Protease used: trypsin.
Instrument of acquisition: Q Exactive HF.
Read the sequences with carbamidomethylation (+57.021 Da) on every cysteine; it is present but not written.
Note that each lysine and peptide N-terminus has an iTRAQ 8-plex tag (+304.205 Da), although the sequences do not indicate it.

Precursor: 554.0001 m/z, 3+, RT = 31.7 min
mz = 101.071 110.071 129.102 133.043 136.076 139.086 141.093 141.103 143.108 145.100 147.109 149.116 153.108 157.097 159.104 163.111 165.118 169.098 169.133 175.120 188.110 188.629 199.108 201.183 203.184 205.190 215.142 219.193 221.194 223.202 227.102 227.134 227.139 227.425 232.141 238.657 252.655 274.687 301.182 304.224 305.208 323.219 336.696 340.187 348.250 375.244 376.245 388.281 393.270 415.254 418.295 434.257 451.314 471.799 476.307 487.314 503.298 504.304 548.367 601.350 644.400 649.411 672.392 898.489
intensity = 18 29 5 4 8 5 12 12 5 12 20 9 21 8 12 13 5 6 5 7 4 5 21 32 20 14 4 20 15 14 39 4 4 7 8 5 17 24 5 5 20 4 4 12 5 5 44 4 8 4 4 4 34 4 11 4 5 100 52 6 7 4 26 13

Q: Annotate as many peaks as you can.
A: 451.314 [y1 +K]; 548.367 [y2 +P]; 274.687 [y2 2+]; 649.411 [y3 +T]; 376.245 [b1 +A]; 504.304 [b2 +Q]; 601.350 [b3 +P]; 672.392 [b4 +A]; 898.489 [b6 +PE]; 348.250 [a1]; 476.307 [a2]; 644.400 [a4]; 101.071 [immonium Q]; 305.208 [cleaved tag]

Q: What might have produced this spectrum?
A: {"AQPAPELTPK": "firm"}

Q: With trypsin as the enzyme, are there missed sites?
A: Zero missed sites.

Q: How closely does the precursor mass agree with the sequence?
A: Taking 554.0012 as the calculated m/z, the error equals -1.9 ppm.

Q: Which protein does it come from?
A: ArfGAP with SH3 domain, ankyrin repeat and PH domain 1 (ASAP1, A0A452FEK1), residues 1014 to 1023 (shared; other genes: 1).